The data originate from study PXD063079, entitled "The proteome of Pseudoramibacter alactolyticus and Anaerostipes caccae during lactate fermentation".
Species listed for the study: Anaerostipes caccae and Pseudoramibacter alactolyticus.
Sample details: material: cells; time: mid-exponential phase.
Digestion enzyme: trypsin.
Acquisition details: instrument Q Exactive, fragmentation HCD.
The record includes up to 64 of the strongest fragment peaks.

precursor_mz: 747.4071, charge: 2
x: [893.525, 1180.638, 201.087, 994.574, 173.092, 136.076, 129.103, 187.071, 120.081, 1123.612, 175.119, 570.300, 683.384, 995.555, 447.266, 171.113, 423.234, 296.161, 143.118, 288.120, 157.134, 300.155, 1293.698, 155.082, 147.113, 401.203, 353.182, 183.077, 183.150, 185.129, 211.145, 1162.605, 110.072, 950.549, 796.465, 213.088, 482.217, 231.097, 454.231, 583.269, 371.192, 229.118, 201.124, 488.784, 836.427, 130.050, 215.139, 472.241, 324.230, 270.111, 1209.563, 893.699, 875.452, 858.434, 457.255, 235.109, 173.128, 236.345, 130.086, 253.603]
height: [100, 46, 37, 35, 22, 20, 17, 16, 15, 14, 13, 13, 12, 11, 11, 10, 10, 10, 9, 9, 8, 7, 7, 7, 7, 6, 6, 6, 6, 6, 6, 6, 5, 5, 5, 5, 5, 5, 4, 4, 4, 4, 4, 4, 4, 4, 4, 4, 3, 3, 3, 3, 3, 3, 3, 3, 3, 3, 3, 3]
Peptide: EALGETPILFTFR
Assignment confidence: confident
Modified residues: none
Elemental formula: C70H108N16O20
Backbone bonds with an ion: 10 of 12
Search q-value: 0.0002
Protein match: 3-dehydroquinate dehydratase (aroD, B0MDV6)
Location: 70-82
Taxon: Anaerostipes caccae
Order not shown by the fragments: E1-A2, T11-F12
Matched peaks:
ion	m/z
Imm-F	120.081
internal LG-CO	143.118
internal AL-CO	157.134
internal LG	171.113
a2	173.092
y1	175.119
b2-H2O	183.077
internal PI-CO	183.150
internal AL	185.129
internal GE	187.071
b2	201.087
internal PI	211.145
internal ET-H2O	213.088
internal ET	231.097
internal GET-H2O	270.111
internal GET	288.120
b3-H2O	296.161
internal LGE	300.155
internal PIL	324.230
b4-H2O	353.182
b4	371.192
internal LGET	401.203
y3	423.234
y7^2+	447.266
b5-H2O	482.217
y8-H2O^2+	488.784
y4	570.300
b6-H2O	583.269
y5	683.384
y6	796.465
y7	893.525
y8	994.574
y9	1123.612
y10	1180.638